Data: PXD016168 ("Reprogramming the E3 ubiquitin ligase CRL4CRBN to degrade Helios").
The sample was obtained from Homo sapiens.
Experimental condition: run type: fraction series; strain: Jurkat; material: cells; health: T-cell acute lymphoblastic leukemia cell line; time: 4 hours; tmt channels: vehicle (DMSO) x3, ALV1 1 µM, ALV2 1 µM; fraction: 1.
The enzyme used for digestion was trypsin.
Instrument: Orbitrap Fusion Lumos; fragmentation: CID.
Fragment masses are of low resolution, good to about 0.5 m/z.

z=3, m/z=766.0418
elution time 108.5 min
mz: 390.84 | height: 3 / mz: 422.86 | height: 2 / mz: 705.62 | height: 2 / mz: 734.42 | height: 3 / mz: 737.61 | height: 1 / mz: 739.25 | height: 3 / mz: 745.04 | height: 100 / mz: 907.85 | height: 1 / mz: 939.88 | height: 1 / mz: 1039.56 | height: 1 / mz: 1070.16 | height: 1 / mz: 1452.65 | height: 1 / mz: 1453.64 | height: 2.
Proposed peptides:
  (tmt)-M(ox)VRPDNC(cam)PEELYQLMR (0.60)
Precursor neutral mass: 2295.104 Da
Annotated peaks:
mz: 390.84 | height: 3 | ann: unassigned / mz: 422.86 | height: 2 | ann: b5^2+ / mz: 705.62 | height: 2 | ann: unassigned / mz: 734.42 | height: 3 | ann: unassigned / mz: 737.61 | height: 1 | ann: unassigned / mz: 739.25 | height: 3 | ann: unassigned / mz: 745.04 | height: 100 | ann: unassigned / mz: 907.85 | height: 1 | ann: unassigned / mz: 939.88 | height: 1 | ann: unassigned / mz: 1039.56 | height: 1 | ann: unassigned / mz: 1070.16 | height: 1 | ann: unassigned / mz: 1452.65 | height: 1 | ann: y11 / mz: 1453.64 | height: 2 | ann: unassigned.